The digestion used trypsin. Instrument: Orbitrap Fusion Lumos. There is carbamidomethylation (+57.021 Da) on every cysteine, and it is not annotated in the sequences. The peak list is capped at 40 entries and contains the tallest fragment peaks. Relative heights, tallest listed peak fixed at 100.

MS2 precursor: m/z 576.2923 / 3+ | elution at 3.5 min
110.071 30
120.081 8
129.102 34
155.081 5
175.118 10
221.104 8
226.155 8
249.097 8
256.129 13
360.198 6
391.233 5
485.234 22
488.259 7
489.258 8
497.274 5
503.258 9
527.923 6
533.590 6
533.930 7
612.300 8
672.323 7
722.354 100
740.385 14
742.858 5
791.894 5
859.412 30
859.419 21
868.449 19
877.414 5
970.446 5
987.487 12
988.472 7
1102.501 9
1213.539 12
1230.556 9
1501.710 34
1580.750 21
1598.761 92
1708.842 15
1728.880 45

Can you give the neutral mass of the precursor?
The m/z less the proton mass (1.00728), all multiplied by 3, is 1725.855 Da.

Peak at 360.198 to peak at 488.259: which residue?
Observed difference: 128.061. Matching residue: glutamine (Q). Residue mass: 128.059.

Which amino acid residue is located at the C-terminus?
It is arginine (R).

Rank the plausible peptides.
#1 KPGTLQDQHFSQANR (99%)

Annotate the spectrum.
110.071 (Imm-H) | 120.081 (Imm-F) | 155.081 (internal PG) | 175.118 (y1) | 226.155 (b2) | 256.129 (internal PGT) | 360.198 (y3) | 485.234 (y8-18^2) | 488.259 (y4) | 497.274 (internal PGTLQ) | 503.258 (b9^2) | 533.590 (y14^3) | 612.300 (internal PGTLQD) | 672.323 (y11^2) | 722.354 (y6) | 740.385 (b7) | 859.419 (y7) | 868.449 (b8) | 970.446 (y8-17) | 988.472 (b9-17) | 1102.501 (y9) | 1213.539 (y10-17) | 1230.556 (y10) | 1501.710 (y13) | 1580.750 (y14-18) | 1598.761 (y14)